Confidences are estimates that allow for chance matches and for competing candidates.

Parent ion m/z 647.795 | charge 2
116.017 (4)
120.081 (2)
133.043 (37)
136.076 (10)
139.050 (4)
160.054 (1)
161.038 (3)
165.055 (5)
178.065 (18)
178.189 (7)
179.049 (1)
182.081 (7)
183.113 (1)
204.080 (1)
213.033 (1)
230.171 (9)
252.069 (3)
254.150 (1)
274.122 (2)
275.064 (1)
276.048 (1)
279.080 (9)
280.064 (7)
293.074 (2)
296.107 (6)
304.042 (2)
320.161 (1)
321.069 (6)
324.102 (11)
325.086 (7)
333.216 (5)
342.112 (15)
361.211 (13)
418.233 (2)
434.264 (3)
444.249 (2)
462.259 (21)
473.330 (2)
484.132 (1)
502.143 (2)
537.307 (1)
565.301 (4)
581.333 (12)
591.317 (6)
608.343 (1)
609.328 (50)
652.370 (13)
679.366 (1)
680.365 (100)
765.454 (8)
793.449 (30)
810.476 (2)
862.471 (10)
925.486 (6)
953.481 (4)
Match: [TMT6plex]-MTFALC[Carbamidomethyl]C[Carbamidomethyl]Y (confidence 99%)
Elemental formula: C54[13C]4H88N11[15N]O15S3; Intensity explained: 78%; Backbone bonds with an ion: 7 of 7; Organism: Homo sapiens; Neutral mass: 1293.575 Da; Specificity: one end was not made by the enzyme
Peak assignments:
120.08,imm(F)
133.04,imm(C(cam))
136.08,imm(Y)
182.08,y1
230.17,intact tag
274.12,int(LC[Carbamidomethyl])
293.07,int(C[Carbamidomethyl]C[Carbamidomethyl]-CO)
320.16,int(TFA)
321.07,int(C[Carbamidomethyl]C[Carbamidomethyl])
324.10,y2-H2O
333.22,a1
342.11,y2
361.21,b1
434.26,a2
444.25,b2-H2O
462.26,b2
484.13,y3-H2O
502.14,y3
581.33,a3
591.32,b3-H2O
609.33,b3
652.37,a4
680.37,b4
765.45,a5
793.45,b5
925.49,a6
953.48,b6

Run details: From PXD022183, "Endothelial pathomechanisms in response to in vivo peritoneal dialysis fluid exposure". Sample source (organism): Homo sapiens. The proteins underwent trypsin digestion. Precursors were fragmented using HCD; instrument: Q Exactive.